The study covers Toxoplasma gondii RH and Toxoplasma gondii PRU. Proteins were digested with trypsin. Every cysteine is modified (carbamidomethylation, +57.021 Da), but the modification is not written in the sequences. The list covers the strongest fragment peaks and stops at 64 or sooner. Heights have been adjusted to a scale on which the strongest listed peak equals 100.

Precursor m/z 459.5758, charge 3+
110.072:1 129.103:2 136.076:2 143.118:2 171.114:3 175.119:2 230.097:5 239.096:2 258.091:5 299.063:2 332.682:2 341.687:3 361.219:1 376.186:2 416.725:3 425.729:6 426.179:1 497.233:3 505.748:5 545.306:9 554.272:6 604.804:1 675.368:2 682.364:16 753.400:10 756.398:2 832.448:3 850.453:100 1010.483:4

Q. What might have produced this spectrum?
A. VAVPCPAHSPVSR
Probability correct: 99%

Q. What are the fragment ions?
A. y1 at 175.119, y3 at 361.219, y5 at 545.306, y6 at 682.364, y6(2+) at 341.687, y7 at 753.400, y8 at 850.453, y8(2+) at 425.729, y9 at 1010.483, y9(2+) at 505.748, y10(2+) at 554.272, b2 at 171.114, y6-H2O(2+) at 332.682, y8-H2O at 832.448, y8-H2O(2+) at 416.725, y9-NH3(2+) at 497.233, a2 at 143.118, int. PC-CO at 230.097, int. PC at 258.091, int. PCPA at 426.179, Imm-H at 110.072